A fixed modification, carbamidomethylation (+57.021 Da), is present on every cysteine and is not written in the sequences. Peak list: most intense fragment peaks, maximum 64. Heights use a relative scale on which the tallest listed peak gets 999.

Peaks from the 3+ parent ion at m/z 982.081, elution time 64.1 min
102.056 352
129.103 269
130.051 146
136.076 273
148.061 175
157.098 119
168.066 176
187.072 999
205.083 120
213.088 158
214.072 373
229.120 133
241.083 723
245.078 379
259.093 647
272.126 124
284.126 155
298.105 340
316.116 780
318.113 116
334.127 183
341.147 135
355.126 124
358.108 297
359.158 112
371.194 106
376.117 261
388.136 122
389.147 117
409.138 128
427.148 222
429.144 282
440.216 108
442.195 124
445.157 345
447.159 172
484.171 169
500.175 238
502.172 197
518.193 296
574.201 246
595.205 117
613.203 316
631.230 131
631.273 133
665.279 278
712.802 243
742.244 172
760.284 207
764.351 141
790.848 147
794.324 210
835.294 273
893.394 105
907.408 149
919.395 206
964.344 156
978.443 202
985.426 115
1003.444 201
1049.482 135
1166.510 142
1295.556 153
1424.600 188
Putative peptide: EDMAALEKDYEEVGVDSVEGEGEEEGE
ID confidence: 99%
Modifications: none
Chemical formula: C120H182N28O56S
Calculated mass: 2943.1975 Da
Explained intensity: 66%
Cleavages seen: 15 of 26
Measured neutral mass: 2943.221 Da
Fragment annotation:
102.056 352 a1
129.103 269 internal VG-CO
130.051 146 y1-H2O
136.076 273 imm Y
148.061 175 y1
157.098 119 internal VG
168.066 176 n/a
187.072 999 y2-H2O
205.083 120 y2
213.088 158 n/a
214.072 373 n/a
229.120 133 internal EV
241.083 723 internal EE-H2O
245.078 379 b2
259.093 647 internal EE
272.126 124 internal GVD
284.126 155 n/a
298.105 340 n/a
316.116 780 y3-H2O
318.113 116 internal DMA
334.127 183 y3
341.147 135 n/a
355.126 124 n/a
358.108 297 b3-H2O
359.158 112 internal GVDS
371.194 106 internal VGVD
376.117 261 b3
388.136 122 internal EEE
389.147 117 n/a
409.138 128 n/a
427.148 222 n/a
429.144 282 b4-H2O
440.216 108 n/a
442.195 124 n/a
445.157 345 y4-H2O
447.159 172 b4
484.171 169 n/a
500.175 238 n/a
502.172 197 n/a
518.193 296 b5
574.201 246 y5-H2O
595.205 117 n/a
613.203 316 n/a
631.230 131 y6-H2O
631.273 133 b6
665.279 278 n/a
712.802 243 b12 2+
742.244 172 n/a
760.284 207 n/a
764.351 141 n/a
790.848 147 b14 2+
794.324 210 n/a
835.294 273 y8
893.394 105 n/a
907.408 149 n/a
919.395 206 n/a
964.344 156 y9
978.443 202 n/a
985.426 115 b9-H2O
1003.444 201 b9
1049.482 135 n/a
1166.510 142 b10
1295.556 153 b11
1424.600 188 b12

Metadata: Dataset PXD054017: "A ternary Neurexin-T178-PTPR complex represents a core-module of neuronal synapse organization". The study's record names Mus musculus and Rattus norvegicus. Proteins were cut into peptides with trypsin. These are HCD spectra.